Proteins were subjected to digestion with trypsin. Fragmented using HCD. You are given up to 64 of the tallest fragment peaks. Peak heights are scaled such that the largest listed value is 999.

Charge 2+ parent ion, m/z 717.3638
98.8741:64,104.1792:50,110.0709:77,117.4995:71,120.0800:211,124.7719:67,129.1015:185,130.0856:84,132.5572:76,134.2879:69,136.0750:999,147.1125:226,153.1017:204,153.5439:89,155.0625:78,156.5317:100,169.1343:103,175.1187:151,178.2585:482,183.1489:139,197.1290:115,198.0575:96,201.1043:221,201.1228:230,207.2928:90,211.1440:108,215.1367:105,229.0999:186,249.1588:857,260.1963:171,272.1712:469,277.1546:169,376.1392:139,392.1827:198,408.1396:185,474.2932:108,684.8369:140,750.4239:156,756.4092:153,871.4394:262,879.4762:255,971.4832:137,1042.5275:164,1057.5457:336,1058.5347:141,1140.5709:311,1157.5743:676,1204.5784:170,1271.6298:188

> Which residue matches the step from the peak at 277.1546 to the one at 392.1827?
The interval measures 115.0281 and matches aspartate (D), residue mass 115.0269.

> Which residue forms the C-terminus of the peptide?
K, lysine.

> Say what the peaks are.
147.1125 = y1 | 260.1963 = y2 | 474.2932 = y4 | 879.4762 = y7 | 1042.5275 = y8 | 1157.5743 = y9 | 277.1546 = b2 | 392.1827 = b3 | 129.1015 = y1-H2O | 130.0856 = y1-NH3 | 249.1588 = a2 | 408.1396 = internal DYE | 136.0750 = imm. Y

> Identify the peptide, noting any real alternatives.
YLDYEYIVDLK
How sure: 99%

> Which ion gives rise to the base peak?
Ion imm. Y is the peak at m/z 136.0750: the immonium ion of tyrosine.

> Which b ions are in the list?
b2 and b3.